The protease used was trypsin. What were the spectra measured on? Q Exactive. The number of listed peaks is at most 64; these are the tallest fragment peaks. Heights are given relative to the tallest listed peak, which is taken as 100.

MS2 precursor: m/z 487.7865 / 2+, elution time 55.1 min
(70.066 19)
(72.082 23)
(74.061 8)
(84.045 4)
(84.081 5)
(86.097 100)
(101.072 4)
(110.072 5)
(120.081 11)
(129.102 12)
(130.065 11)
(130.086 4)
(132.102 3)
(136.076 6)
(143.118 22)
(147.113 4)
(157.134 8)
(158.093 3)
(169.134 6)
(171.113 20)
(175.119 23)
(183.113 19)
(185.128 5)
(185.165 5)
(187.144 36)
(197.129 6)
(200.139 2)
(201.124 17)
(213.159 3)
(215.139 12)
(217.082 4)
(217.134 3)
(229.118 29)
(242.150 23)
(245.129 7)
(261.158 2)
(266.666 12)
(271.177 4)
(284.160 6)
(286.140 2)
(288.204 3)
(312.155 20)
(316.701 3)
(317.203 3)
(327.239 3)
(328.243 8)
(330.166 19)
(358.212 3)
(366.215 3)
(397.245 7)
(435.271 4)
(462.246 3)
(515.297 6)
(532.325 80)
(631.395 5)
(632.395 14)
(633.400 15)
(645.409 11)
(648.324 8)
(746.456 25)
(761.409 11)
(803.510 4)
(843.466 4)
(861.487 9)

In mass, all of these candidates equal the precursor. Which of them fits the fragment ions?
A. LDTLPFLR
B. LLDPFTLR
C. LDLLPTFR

A; LDTLPFLR. Matching the b and y ions to the spectrum gives 10 for A, 3 for B and 4 for C.

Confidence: 99%
Fragment matches: 70.066 Imm-P, 74.061 Imm-T, 86.097 Imm-L/I, 120.081 Imm-F, 158.093 y1-NH3, 175.119 y1, 187.144 internal TL-CO, 197.129 internal TL-H2O, 201.124 a2, 215.139 internal TL, 217.082 internal DT, 217.134 internal PF-CO, 229.118 b2, 245.129 internal PF, 261.158 internal FL, 266.666 y4 2+, 271.177 y2-NH3, 288.204 y2, 312.155 b3-H2O, 330.166 b3, 358.212 internal LPF, 435.271 y3, 515.297 y4-NH3, 532.325 y4, 645.409 y5, 746.456 y6, 843.466 y7-H2O, 861.487 y7